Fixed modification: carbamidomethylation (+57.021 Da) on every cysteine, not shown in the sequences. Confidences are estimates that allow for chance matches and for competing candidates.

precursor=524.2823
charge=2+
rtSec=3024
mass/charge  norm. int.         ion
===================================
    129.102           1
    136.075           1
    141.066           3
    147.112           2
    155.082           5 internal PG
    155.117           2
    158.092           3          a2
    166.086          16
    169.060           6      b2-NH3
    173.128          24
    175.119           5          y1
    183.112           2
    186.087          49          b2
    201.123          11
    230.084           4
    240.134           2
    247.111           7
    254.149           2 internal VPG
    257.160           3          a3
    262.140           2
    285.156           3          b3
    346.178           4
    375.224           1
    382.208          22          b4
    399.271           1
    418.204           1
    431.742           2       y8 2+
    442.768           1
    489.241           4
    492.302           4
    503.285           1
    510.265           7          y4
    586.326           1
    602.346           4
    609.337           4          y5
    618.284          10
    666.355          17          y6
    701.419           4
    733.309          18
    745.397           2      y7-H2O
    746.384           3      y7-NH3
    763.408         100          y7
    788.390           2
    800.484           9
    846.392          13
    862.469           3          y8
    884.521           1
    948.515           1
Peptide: ANVPGVSTFR - very high
Explained intensity: 60%; Bond coverage: 6 of 9; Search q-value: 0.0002; Precursor neutral mass: 1046.550 Da; Stretches of unproven order: A1-N2, S7-F9
Further peaks fit a co-eluting peptide: VM[Oxidation]VVVQIDK (2+), giving y1 147.112, b2 247.111, y2 262.140, b3 346.178, y3 375.224, y5 602.346, y6 701.419, y7 800.484

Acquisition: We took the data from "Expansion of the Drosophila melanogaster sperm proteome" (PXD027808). This one is from Drosophila melanogaster. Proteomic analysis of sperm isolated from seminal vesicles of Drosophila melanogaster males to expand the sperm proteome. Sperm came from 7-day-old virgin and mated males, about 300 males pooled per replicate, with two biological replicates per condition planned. Digestion enzyme: trypsin. Acquisition instrument: Q Exactive.